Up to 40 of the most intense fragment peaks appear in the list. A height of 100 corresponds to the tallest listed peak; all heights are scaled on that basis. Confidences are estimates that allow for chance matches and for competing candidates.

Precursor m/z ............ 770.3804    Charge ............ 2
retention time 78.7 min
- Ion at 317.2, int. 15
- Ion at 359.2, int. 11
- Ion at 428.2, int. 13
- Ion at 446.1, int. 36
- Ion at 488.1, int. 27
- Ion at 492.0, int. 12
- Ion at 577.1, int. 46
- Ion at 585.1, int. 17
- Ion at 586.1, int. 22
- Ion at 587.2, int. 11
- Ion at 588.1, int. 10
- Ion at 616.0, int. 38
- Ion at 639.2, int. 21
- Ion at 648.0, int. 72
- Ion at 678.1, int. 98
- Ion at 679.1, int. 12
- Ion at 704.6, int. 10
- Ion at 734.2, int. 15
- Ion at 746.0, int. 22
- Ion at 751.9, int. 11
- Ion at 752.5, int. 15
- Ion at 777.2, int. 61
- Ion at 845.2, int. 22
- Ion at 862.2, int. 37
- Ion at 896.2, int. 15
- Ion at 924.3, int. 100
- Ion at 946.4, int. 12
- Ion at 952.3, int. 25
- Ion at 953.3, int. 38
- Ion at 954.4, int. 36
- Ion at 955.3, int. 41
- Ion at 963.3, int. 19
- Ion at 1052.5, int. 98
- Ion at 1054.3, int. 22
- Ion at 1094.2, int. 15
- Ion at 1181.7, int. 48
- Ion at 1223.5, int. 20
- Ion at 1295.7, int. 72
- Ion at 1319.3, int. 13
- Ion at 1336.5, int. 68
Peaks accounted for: [(317.2, "y3 +IGK"), (446.1, "y4 +E"), (577.1, "y5 +M"), (678.1, "y6 +T"), (777.2, "y7 +V"), (924.3, "y8 +F"), (1052.5, "y9 +Q"), (1181.7, "y10 +E"), (1295.7, "y11 +N"), (648.0, "y11²⁺"), (704.6, "y12²⁺ +L"), (359.2, "b3 +MLN"), (488.1, "b4 +E"), (616.0, "b5 +Q"), (862.2, "b7 +FV"), (963.3, "b8 +T"), (1094.2, "b9 +M"), (1223.5, "b10 +E"), (1336.5, "b11 +I"), (428.2, "y4-H2O"), (639.2, "y11-H2O²⁺"), (845.2, "b7-NH3"), (946.4, "b8-NH3"), (1319.3, "b11-NH3"), (679.1, "y6 13C")]
Putative peptide: MLNEQFVTMEIGK [99%]
Precursor error: -0.7 ppm
Share of listed intensity explained: 76%
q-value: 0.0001
Neutral mass: 1538.746 Da
Stretches of unproven order: G12-K13

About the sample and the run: Protease for the digest: trypsin. Spectra were recorded on Orbitrap Fusion Lumos using CID fragmentation. Low-resolution MS/MS; allow 0.5 m/z on fragment masses.